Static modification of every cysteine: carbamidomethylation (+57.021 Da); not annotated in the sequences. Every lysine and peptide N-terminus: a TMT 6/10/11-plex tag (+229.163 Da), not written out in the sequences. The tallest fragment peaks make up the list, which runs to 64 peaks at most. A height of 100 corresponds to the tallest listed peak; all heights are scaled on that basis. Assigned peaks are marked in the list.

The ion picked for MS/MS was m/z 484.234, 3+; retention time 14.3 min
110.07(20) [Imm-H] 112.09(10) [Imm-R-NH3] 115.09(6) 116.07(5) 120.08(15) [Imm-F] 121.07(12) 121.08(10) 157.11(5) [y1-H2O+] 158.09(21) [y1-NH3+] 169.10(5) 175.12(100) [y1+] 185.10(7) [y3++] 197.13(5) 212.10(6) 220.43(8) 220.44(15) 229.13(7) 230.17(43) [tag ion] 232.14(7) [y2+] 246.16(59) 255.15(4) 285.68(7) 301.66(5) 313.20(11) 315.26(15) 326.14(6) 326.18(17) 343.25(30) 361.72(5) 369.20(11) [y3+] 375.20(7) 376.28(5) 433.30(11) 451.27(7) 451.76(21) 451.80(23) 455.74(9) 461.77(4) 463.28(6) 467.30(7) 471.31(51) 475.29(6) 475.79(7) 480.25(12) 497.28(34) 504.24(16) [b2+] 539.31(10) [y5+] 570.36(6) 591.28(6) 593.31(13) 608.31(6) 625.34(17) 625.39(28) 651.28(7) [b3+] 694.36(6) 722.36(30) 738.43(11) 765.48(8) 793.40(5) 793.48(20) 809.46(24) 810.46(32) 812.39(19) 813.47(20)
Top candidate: CNM(+15.99)FNGLHGR (0.99)
PTMs: oxidation on M3; Intensity explained: 28%; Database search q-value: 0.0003; Observed mass: 1449.680 Da; Order not shown by the fragments: C1-N2, F4-N5, G6-L7

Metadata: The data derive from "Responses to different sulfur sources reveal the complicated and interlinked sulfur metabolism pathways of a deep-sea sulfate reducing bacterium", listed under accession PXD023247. Sample species: Oceanidesulfovibrio marinus. The sample: run type: fraction series; strain: CS1; material: cells. Proteolysis was carried out with trypsin. Mass spectrometer Q Exactive Plus, fragmentation HCD.